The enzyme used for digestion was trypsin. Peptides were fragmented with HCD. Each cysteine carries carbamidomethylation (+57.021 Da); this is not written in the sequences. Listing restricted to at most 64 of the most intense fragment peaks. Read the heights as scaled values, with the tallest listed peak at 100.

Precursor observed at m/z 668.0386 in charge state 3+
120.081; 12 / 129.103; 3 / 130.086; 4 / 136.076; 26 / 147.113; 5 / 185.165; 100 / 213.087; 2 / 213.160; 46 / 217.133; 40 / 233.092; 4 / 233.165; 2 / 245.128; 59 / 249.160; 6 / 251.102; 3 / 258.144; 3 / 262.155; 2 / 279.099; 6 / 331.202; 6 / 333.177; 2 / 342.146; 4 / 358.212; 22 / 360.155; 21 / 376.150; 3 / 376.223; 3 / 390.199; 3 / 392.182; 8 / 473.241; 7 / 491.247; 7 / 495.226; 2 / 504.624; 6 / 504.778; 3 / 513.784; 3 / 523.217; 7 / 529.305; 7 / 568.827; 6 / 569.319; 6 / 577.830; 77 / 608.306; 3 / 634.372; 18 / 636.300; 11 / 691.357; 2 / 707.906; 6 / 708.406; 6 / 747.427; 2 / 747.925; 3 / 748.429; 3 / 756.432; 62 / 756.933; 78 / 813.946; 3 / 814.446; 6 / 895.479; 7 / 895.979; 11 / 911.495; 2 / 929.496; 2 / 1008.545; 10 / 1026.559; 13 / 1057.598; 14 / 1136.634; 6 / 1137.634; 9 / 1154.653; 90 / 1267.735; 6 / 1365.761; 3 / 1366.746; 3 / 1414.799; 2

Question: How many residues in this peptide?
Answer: A total of 18 residues.

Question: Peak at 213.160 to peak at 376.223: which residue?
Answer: The interval measures 163.063 and matches tyrosine (Y), residue mass 163.063.

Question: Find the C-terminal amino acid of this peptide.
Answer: Lysine, written K.

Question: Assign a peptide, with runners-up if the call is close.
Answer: VLYDPFLPPLRLSTGGEK
Chance of being right: 0.99
Other possibilities: none found

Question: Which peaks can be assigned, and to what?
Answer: 185.17 a_2, 1154.65 y_11, 756.93 b_13++ iso1, 577.83 y_11++, 756.43 b_13++, 245.13 int PF, 213.16 b_2, 217.13 int PF-CO, 136.08 imm(Y), 358.21 b_3-H2O, 360.16 int DPF, 634.37 y_12++, 1057.60 y_10, 120.08 imm(F), 895.98 y_16++ iso1, 1137.63 b_10-H2O, 392.18 int LYD, 895.48 y_16++, 529.31 y_10++, 523.22 int YDPF, 491.25 b_4, 473.24 b_4-H2O, 569.32 y_11-NH3++, 708.41 y_13++ iso1, 707.91 y_13++, 1136.63 y_11-H2O, 1267.74 y_12, 279.10 int YD, 568.83 y_11-H2O++, 147.11 y_1, 130.09 y_1-NH3, 251.10 int YD-CO, 748.43 b_13-NH3++ iso1, 129.10 y_1-H2O, 813.95 y_15++, 376.22 b_3, 376.15 int YDP, 258.14 y_2-H2O, 390.20 y_4, 747.93 b_13-NH3++, 213.09 int DP, 691.36 y_7, 333.18 y_3, 1414.80 y_13, 747.43 b_13-H2O++

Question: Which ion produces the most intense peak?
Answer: m/z 185.165 represents a_2, namely the first 2 residues (VL), charge 1+, minus CO.